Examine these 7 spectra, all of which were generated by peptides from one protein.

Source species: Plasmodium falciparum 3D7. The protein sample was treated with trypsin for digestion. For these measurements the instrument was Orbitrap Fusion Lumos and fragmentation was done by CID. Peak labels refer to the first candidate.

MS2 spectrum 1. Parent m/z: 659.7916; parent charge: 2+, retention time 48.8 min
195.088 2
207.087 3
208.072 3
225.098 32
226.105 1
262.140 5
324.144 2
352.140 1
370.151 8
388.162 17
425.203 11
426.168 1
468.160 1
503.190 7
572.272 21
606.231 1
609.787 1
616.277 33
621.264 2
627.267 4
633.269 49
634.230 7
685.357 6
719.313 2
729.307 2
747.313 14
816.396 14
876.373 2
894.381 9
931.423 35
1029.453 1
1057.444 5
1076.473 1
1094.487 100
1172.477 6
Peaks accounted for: 262.14 y2; 425.20 y3; 572.27 y4; 685.36 y5; 816.40 y6; 931.42 y7; 1094.49 y8; 616.28 y9²⁺; 225.10 b2; 388.16 b3; 503.19 b4; 634.23 b5; 747.31 b6; 894.38 b7; 1057.44 b8; 1172.48 b9; 1076.47 y8-H2O; 207.09 b2-H2O; 370.15 b3-H2O; 729.31 b6-H2O; 876.37 b7-H2O; 606.23 a5; 1029.45 a8; 426.17 FYD internal
Suggested sequence: SHYDMIFYDK (prob. 99%)

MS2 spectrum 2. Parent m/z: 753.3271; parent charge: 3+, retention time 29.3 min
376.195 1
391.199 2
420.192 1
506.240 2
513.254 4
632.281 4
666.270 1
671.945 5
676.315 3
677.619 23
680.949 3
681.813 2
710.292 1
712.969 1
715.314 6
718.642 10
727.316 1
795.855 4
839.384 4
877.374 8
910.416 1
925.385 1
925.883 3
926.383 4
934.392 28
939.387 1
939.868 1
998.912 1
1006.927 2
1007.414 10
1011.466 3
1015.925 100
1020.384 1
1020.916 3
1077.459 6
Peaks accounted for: 376.20 y3; 513.25 y4; 676.32 y5; 839.38 y6; 420.19 y6²⁺; 910.42 y7; 1011.47 y8; 506.24 y8²⁺; 632.28 y10²⁺; 681.81 y11²⁺; 795.86 y13²⁺; 877.37 y14²⁺; 934.39 y15²⁺; 1015.93 y16²⁺; 677.62 y16³⁺; 715.31 y17³⁺; 391.20 b3; 710.29 b12²⁺; 998.91 b16²⁺; 925.39 y15-H2O²⁺; 925.88 y15-NH3²⁺; 1006.93 y16-H2O²⁺; 1007.41 y16-NH3²⁺; 666.27 b11-NH3²⁺; 926.38 y15-NH3²⁺ 13C
Suggested sequence: NIYNM(+31.99)NNVHDTAYYHNSR (prob. 90%)

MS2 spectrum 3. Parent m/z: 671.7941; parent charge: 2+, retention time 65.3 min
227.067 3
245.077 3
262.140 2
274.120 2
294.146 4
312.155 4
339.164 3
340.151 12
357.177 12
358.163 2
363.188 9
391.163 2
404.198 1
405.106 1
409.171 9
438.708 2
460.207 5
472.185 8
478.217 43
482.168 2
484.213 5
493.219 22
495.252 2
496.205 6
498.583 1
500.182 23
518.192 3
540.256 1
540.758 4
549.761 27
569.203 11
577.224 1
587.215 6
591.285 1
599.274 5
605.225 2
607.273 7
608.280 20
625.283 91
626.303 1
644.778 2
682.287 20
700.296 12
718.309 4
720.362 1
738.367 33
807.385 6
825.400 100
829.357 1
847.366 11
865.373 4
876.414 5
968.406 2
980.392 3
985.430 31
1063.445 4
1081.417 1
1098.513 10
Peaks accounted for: 262.14 y2; 363.19 y3; 478.22 y4; 625.28 y5; 738.37 y6; 825.40 y7; 985.43 y8; 493.22 y8²⁺; 1098.51 y9; 549.76 y9²⁺; 607.27 y10²⁺; 245.08 b2; 358.16 b3; 518.19 b4; 605.23 b5; 718.31 b6; 865.37 b7; 460.21 y4-H2O; 720.36 y6-H2O; 807.39 y7-H2O; 404.20 y7-H2O²⁺; 968.41 y8-NH3; 484.21 y8-H2O²⁺; 540.76 y9-H2O²⁺; 227.07 b2-H2O; 340.15 b3-H2O; 500.18 b4-H2O; 587.22 b5-H2O; 700.30 b6-H2O; 847.37 b7-H2O; 1063.45 b9-H2O; 274.12 LC(+57.02) internal
Suggested sequence: EDLC(+57.02)SLFDTDK (prob. 99%)

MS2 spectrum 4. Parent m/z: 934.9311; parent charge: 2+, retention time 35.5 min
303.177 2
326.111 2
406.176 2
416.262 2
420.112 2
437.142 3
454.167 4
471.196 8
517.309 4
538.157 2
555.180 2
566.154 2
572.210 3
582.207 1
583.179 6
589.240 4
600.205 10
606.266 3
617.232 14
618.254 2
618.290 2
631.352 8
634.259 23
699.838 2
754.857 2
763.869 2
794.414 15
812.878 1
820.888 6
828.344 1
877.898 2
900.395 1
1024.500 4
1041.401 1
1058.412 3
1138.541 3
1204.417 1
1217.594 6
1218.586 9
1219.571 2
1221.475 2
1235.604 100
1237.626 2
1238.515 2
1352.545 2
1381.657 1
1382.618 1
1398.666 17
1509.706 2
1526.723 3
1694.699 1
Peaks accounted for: 303.18 y2; 416.26 y3; 517.31 y4; 631.35 y5; 794.41 y6; 1024.50 y8; 1138.54 y9; 1235.60 y10; 1398.67 y11; 699.84 y11²⁺; 1526.72 y12; 763.87 y12²⁺; 820.89 y13²⁺; 877.90 y14²⁺; 471.20 b4; 634.26 b5; 1238.52 b10; 1352.55 b11; 1217.59 y10-H2O; 1218.59 y10-NH3; 1509.71 y12-NH3; 754.86 y12-H2O²⁺; 326.11 b3-NH3; 454.17 b4-NH3; 617.23 b5-NH3; 1058.41 b9-NH3; 1221.48 b10-NH3; 606.27 a5
Suggested sequence: NNNQYPNTEYNTIQR (prob. 99%)

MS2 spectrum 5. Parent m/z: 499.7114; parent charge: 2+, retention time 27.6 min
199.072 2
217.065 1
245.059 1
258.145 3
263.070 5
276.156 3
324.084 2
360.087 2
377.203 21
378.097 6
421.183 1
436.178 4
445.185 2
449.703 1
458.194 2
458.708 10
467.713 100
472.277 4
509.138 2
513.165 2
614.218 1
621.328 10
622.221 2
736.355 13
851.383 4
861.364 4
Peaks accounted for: 276.16 y2; 377.20 y3; 621.33 y5; 736.36 y6; 851.38 y7; 263.07 b2; 378.10 b3; 509.14 b4; 622.22 b5; 258.15 y2-H2O; 472.28 y4-H2O; 199.07 b2-CH4SO; 245.06 b2-H2O; 360.09 b3-H2O; 467.71 p-CH4SO²⁺
Suggested sequence: M(+15.99)DDMLTEK (prob. 99%)

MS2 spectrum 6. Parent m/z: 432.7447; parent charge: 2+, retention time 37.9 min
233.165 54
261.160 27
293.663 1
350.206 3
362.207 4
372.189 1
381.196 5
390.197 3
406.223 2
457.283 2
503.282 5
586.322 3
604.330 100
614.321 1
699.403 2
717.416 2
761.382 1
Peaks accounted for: 390.20 y3; 503.28 y4; 717.42 y6; 261.16 b2; 362.21 b3; 604.33 b5; 372.19 y3-H2O; 293.66 y5-H2O²⁺; 699.40 y6-H2O; 350.21 y6-H2O²⁺; 457.28 b4-H2O; 586.32 b5-H2O; 233.17 a2
Suggested sequence: FITLENK (prob. 99%)

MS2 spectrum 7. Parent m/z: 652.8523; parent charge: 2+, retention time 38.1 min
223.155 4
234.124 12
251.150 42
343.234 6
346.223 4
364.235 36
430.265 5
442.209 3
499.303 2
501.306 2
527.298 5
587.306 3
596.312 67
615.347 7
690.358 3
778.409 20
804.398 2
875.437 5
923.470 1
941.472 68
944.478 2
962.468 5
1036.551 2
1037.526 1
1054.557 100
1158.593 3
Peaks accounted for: 343.23 y3; 430.27 y4; 501.31 y5; 615.35 y6; 778.41 y7; 941.47 y8; 1054.56 y9; 596.31 y10²⁺; 251.15 b2; 364.24 b3; 527.30 b4; 690.36 b5; 804.40 b6; 875.44 b7; 962.47 b8; 1158.59 b10; 923.47 y8-H2O; 1036.55 y9-H2O; 1037.53 y9-NH3; 587.31 y10-H2O²⁺; 346.22 b3-H2O; 223.16 a2; 499.30 a4
Suggested sequence: IHIYYNASPVK (prob. 99%)

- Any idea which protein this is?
  Merozoite surface protein MSA180 (PF3D7_1014100, Q8IJQ4).

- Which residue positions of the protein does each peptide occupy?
  SHYDMIFYDK (583-592), NIYNMNNVHDTAYYHNSR (703-720), IHIYYNASPVK (746-756), NNNQYPNTEYNTIQR (1088-1102), EDLCSLFDTDK (1188-1198), MDDMLTEK (1280-1287), FITLENK (1423-1429).

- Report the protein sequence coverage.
  Of the 1455 residues in the protein, the peptides cover 80, or 5%.